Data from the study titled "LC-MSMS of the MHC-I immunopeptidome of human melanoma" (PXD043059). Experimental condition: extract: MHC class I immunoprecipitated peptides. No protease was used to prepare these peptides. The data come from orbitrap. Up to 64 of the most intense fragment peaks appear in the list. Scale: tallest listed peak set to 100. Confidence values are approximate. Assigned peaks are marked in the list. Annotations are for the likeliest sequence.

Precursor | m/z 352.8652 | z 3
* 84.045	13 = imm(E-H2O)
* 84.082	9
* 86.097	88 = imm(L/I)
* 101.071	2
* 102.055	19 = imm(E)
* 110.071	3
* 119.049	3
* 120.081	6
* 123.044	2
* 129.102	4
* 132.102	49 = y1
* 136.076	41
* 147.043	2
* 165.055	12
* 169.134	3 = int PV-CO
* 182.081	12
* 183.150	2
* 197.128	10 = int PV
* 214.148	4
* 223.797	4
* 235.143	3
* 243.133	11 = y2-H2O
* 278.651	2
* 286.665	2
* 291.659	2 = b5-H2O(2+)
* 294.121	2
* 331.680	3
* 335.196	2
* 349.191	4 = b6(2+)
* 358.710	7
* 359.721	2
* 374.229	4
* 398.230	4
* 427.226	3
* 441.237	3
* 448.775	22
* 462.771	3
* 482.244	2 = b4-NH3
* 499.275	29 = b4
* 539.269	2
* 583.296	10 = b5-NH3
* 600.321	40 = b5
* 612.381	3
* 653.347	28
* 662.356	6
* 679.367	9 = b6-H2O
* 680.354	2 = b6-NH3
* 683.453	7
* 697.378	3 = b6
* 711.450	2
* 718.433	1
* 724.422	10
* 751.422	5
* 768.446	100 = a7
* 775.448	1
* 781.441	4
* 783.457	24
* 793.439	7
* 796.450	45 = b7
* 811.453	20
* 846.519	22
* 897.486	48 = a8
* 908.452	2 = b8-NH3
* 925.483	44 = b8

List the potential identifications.
RARDTPVEL (confident, 99%)

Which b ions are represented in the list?
b4, b5, b6, b7 and b8.